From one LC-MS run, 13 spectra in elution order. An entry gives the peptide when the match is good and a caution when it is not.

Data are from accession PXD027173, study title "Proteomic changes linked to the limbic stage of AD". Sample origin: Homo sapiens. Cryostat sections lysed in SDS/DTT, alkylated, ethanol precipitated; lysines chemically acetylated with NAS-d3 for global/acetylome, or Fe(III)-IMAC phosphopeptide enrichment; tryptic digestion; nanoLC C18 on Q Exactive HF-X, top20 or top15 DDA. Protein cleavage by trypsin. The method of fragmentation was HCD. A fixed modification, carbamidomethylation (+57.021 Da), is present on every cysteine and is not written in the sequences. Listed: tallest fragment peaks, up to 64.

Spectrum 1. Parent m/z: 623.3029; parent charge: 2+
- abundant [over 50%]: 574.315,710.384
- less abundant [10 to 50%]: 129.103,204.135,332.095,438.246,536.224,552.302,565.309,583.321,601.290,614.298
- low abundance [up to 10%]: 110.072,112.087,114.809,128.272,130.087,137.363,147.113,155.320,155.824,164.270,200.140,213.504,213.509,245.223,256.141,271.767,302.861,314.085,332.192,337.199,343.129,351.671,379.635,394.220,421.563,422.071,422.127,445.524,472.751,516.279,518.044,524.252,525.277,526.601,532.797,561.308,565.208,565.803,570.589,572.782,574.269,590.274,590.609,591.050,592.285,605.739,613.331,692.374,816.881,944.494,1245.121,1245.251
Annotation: 112.087 is imm R-NH3; 129.103 is y1-H2O; 130.087 is y1-NH3; 147.113 is y1; 204.135 is y2; 332.192 is y3; 337.199 is b3-H2O; 438.246 is b4-H3PO4; 472.751 is b9-H3PO4++; 516.279 is y5; 524.252 is y9++; 536.224 is b4; 572.782 is y10++; 574.315 is p-H3PO4++; 613.331 is y6; 614.298 is p-H2O++; 692.374 is y7-H2O; 710.384 is y7; 944.494 is b9-H3PO4
Peptide call: TPRT[Phospho]PPPSQGK - 75%; alternatively T[Phospho]PRTPPPSQGK - 20%

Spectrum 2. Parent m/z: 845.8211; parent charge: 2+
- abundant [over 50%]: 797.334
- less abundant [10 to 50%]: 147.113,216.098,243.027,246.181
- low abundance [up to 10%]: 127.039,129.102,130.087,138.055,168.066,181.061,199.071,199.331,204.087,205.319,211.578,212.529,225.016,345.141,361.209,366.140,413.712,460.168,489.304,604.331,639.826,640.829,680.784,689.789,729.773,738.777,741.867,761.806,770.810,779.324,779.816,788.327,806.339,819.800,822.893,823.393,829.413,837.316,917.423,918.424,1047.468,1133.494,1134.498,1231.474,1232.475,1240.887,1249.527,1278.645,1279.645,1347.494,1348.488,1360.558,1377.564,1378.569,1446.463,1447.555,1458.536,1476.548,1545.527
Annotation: 129.102 is y1-H2O; 130.087 is y1-NH3; 147.113 is y1; 199.071 is b2-NH3; 216.098 is b2; 246.181 is y2; 345.141 is b3; 361.209 is y3; 460.168 is b4; 489.304 is y4; 604.331 is y5; 917.423 is y8-H3PO4; 1133.494 is y10-H3PO4; 1231.474 is y10; 1347.494 is b12-H3PO4; 1377.564 is y12-H3PO4
Peptide call: SQEDSEDS[Phospho]EDKDVK - 80%; alternatively SQEDS[Phospho]EDSEDKDVK - 20%

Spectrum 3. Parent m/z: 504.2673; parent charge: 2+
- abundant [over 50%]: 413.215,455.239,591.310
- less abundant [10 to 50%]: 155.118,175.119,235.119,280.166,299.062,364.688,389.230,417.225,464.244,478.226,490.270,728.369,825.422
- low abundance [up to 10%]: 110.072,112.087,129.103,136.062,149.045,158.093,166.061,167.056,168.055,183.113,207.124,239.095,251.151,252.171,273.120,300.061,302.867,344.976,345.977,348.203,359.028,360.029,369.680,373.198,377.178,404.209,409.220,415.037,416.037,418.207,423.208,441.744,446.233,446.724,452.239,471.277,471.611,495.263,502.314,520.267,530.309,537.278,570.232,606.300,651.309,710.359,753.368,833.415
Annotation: 110.072 is imm H; 112.087 is imm R-NH3; 155.118 is a2; 158.093 is y1-NH3; 175.119 is y1; 183.113 is b2; 207.124 is internal PH-CO; 235.119 is internal PH; 251.151 is internal HI; 252.171 is a3; 273.120 is y2-NH3; 280.166 is b3; 348.203 is internal IPH; 364.688 is y6++; 377.178 is y3; 389.230 is a4; 404.209 is y7-H2O++; 413.215 is y7++; 417.225 is b4; 478.226 is y4; 495.263 is p-H2O++; 502.314 is a5; 530.309 is b5; 591.310 is y5; 651.309 is internal PHITSD; 710.359 is y6-H2O; 728.369 is y6; 825.422 is y7; 833.415 is b8
Peptide call: S[Dehydrated]IPHITSDR - 90%

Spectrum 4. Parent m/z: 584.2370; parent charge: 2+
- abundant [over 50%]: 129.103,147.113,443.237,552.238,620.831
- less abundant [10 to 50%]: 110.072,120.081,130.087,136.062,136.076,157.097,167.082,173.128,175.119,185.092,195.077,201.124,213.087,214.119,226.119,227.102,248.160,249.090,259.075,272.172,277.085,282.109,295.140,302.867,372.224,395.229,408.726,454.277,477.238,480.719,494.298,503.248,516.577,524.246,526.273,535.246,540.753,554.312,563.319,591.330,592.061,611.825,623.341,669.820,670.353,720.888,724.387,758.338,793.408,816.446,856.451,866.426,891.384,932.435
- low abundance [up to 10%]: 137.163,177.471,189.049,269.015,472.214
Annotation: 120.081 is imm F; 129.103 is y1-H2O; 130.087 is y1-NH3; 147.113 is y1; 213.087 is b2-CH4SO; 248.160 is y2; 249.090 is a2; 259.075 is b2-H2O; 277.085 is b2; 395.229 is y3; 477.238 is internal TEVF; 494.298 is y4; 535.246 is p-H3PO4++; 552.238 is p-CH4SO++; 623.341 is y5; 724.387 is y6; 793.408 is y7-H3PO4; 891.384 is y7
Peptide call: M[Oxidation]ES[Phospho]TEVFTK - 98%

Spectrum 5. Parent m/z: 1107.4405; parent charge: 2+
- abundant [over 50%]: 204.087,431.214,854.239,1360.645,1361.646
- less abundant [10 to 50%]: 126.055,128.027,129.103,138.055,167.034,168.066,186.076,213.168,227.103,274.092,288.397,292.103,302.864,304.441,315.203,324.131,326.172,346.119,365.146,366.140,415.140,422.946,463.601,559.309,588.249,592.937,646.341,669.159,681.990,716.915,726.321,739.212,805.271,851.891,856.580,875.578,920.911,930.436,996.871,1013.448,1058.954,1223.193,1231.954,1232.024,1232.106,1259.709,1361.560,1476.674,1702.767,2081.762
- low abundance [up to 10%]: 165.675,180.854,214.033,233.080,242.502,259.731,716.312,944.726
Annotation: 315.203 is internal VSK; 326.172 is internal PEV; 346.119 is b3; 415.140 is b4-H3PO4; 431.214 is y4; 559.309 is y5; 646.341 is y6; 739.212 is b6; 854.239 is b7; 996.871 is b17-NH3++; 1360.645 is y12
Peptide call: ANCS[Phospho]PEDPCQETVSKPEVS - 90%

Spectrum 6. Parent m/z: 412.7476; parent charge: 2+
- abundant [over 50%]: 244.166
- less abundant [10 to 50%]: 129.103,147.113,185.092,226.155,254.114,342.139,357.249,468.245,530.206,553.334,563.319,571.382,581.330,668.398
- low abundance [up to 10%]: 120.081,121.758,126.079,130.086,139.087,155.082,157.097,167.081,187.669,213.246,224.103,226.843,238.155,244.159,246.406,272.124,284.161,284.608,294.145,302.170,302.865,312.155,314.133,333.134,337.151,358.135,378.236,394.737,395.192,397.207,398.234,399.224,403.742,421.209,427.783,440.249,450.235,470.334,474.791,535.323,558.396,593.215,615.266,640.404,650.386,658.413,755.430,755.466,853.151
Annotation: 129.103 is y1-H2O; 130.086 is y1-NH3; 139.087 is a2; 147.113 is y1; 157.097 is internal PS-CO; 167.081 is b2; 185.092 is internal PS; 226.155 is y2-H2O; 244.166 is y2; 254.114 is b3; 284.161 is internal STL-H2O; 302.170 is internal STL; 337.151 is b4-H2O; 357.249 is y3; 378.236 is y7++; 399.224 is internal PSTL; 403.742 is p-H2O++; 440.249 is a5; 450.235 is b5-H2O; 468.245 is b5; 470.334 is y4; 553.334 is a6; 563.319 is b6-H2O; 571.382 is y5; 581.330 is b6; 640.404 is y6-H2O; 658.413 is y6; 755.466 is y7
Peptide call: S[Dehydrated]PSTLLPK - 90%

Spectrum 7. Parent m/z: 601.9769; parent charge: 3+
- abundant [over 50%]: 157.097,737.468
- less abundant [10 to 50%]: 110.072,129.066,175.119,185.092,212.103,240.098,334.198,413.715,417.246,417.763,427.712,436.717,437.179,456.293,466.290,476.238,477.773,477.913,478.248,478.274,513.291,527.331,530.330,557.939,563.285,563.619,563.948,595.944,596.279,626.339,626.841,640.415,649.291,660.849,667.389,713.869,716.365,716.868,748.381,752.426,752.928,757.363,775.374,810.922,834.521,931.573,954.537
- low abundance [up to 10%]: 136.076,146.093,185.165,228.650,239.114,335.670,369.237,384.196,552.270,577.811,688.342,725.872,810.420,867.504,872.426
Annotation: 110.072 is imm H; 157.097 is a2; 175.119 is y1; 185.092 is b2; 228.650 is y4++; 369.237 is y7++; 417.763 is y8++; 436.717 is b9-H3PO4++; 437.179 is b8++; 456.293 is y4; 466.290 is y9++; 527.331 is y5; 640.415 is y6; 688.342 is b7-H2O; 737.468 is y7; 775.374 is b8-H3PO4; 810.420 is y15++; 834.521 is y8; 872.426 is b9-H3PO4; 931.573 is y9
Peptide call: SPPIHSSS[Phospho]PPPIAPLAR - 40%; alternatively SPPIHS[Phospho]SSPPPIAPLAR - 35%; alternatively SPPIHSS[Phospho]SPPPIAPLAR - 20%

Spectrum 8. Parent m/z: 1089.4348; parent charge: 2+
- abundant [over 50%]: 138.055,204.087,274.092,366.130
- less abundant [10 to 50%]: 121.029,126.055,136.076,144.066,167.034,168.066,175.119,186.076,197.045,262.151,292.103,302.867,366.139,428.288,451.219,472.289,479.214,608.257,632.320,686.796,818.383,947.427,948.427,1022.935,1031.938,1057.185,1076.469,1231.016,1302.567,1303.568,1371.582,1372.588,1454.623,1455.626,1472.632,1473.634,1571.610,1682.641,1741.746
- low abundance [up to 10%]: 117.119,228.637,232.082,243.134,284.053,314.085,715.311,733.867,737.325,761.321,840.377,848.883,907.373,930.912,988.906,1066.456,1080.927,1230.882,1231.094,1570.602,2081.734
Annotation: 136.076 is imm Y; 175.119 is y1; 262.151 is y2; 366.130 is b3; 451.219 is a4; 472.289 is y4; 479.214 is b4; 608.257 is b5; 632.320 is y5; 818.383 is y7; 947.427 is y8; 1076.469 is y9; 1080.927 is p-NH3++; 1302.567 is y11; 1303.568 is y11 M+1; 1371.582 is y12-H3PO4; 1372.588 is y12-H3PO4 M+1; 1472.632 is y13-H3PO4; 1473.634 is y13-H3PO4 M+1; 1570.602 is y13; 1682.641 is y14-NH3
Peptide call: SDYLETS[Phospho]PEEEGECPLSR - 90%; alternatively SDYLET[Phospho]SPEEEGECPLSR - 10%

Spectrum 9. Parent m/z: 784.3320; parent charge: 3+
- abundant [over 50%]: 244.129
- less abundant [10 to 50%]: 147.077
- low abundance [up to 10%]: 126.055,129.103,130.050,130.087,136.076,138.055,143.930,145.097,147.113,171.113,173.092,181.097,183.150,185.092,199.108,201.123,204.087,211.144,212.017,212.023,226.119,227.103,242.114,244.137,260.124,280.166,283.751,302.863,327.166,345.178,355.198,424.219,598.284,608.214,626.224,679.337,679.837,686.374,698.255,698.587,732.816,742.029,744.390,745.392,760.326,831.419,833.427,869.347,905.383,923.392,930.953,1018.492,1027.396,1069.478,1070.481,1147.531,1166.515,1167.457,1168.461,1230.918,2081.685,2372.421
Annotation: 130.050 is y1-NH3; 136.076 is imm Y; 145.097 is a2; 147.077 is y1; 171.113 is internal TP-CO; 173.092 is b2; 181.097 is internal TP-H2O; 185.092 is internal PS; 199.108 is internal TP; 201.123 is internal SI; 226.119 is y2-H2O; 227.103 is y2-NH3; 242.114 is b3-H2O; 244.129 is y2; 260.124 is b3; 327.166 is y3-H2O; 345.178 is y3; 355.198 is b4-H2O; 869.347 is y8; 1027.396 is b10; 1166.515 is y11; 1167.457 is b12-H2O; 1168.461 is b12-H2O M+1
Peptide call: TASISSS[Phospho]PSEGTPTVGSYGCTPQ - 55%; alternatively TASISSSPS[Phospho]EGTPTVGSYGCTPQ - 15%; alternatively TASISS[Phospho]SPSEGTPTVGSYGCTPQ - 10%; alternatively TASIS[Phospho]SSPSEGTPTVGSYGCTPQ - 5%

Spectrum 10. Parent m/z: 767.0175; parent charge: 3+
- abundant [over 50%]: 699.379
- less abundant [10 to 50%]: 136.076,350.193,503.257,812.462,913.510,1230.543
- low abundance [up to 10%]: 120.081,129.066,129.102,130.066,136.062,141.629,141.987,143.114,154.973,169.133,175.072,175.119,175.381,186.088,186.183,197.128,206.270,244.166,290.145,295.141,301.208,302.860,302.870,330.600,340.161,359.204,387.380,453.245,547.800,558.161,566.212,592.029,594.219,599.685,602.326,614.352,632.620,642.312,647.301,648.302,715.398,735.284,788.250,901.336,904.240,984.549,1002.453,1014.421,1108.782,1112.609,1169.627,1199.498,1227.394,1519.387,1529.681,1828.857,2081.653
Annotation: 169.133 is internal PV-CO; 175.072 is b2; 175.119 is y1; 186.088 is internal GQ; 197.128 is internal PV; 350.193 is y7++; 359.204 is y3; 503.257 is y5; 547.800 is y11-H2O++; 602.326 is y6; 699.379 is y7; 812.462 is y8; 904.240 is b8; 913.510 is y9; 984.549 is y10; 1112.609 is y11; 1169.627 is y12
Peptide call: SSS[Phospho]CGDTELLGQATLPVGSPSR - 55%; alternatively SSSCGDT[Phospho]ELLGQATLPVGSPSR - 30%; alternatively S[Phospho]SSCGDTELLGQATLPVGSPSR - 5%; alternatively SS[Phospho]SCGDTELLGQATLPVGSPSR - 5%

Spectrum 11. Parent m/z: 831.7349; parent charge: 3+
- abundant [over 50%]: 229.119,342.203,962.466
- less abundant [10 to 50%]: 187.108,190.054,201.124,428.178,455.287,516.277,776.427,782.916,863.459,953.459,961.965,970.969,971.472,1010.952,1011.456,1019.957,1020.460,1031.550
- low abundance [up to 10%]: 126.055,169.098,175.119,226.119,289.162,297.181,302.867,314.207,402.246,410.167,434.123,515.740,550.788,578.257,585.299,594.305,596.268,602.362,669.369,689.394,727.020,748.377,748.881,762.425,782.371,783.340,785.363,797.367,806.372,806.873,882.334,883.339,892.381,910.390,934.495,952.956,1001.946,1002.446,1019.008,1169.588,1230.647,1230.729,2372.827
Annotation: 169.098 is internal PA; 175.119 is y1; 201.124 is a2; 226.119 is internal PAG; 229.119 is b2; 289.162 is y2; 314.207 is a3; 342.203 is b3; 402.246 is y3; 428.178 is internal PN[Deamidated]GGT; 455.287 is b4; 516.277 is y10++; 550.788 is y11-H3PO4++; 594.305 is y12-H3PO4++; 602.362 is y5; 689.394 is y6; 776.427 is y7; 797.367 is y16-H2O++; 806.372 is y16++; 806.873 is y16++ M+1; 863.459 is y8; 934.495 is y9; 970.969 is y21-H3PO4++; 971.472 is y21-H3PO4++ M+1; 1010.952 is y21-H2O++; 1011.456 is y21-H2O++ M+1; 1019.957 is y21++; 1020.460 is y21++ M+1; 1031.550 is y10
Peptide call: DLILPN[Deamidated]GGTPAGTSS[Phospho]PASSSSLLNR - 90%

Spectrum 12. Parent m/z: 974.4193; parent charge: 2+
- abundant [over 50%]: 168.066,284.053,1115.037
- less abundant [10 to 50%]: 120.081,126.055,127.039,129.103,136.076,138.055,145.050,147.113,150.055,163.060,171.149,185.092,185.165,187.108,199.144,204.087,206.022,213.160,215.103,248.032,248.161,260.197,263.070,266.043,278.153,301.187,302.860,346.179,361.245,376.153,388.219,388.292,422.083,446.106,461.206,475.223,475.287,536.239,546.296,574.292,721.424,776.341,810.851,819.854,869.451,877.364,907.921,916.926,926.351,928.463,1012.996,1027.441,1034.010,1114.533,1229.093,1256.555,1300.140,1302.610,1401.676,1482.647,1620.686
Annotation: 120.081 is imm F; 129.103 is y1-H2O; 147.113 is y1; 185.165 is a2; 213.160 is b2; 278.153 is y2; 536.239 is y4; 1027.441 is y8
Peptide call: VLSS[Phospho]PEDLTQDFEEMK - 50%; alternatively VLS[Phospho]SPEDLTQDFEEMK - 5%

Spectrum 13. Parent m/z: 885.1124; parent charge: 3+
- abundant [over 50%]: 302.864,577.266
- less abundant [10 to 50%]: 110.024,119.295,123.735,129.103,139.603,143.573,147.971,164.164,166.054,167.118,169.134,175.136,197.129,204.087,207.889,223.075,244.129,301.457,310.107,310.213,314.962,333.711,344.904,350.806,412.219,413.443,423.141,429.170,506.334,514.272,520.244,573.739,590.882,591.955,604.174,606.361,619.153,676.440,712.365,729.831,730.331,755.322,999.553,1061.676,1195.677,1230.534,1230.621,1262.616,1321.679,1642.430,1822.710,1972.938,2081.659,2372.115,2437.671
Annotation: 166.054 is y1; 223.075 is y2; 310.107 is y3; 310.213 is internal PVL; 506.334 is internal PVPVL; 520.244 is y5; 573.739 is b10++; 577.266 is y6; 606.361 is internal PPVVNV; 729.831 is b13++; 730.331 is b13++ M+1; 755.322 is b7-H3PO4; 999.553 is y10; 1195.677 is y12
Peptide call: DSDKPET[Phospho]PPVVNVPVPVLIGPISGM[Oxidation] - 80%; alternatively DS[Phospho]DKPETPPVVNVPVPVLIGPISGM[Oxidation] - 10%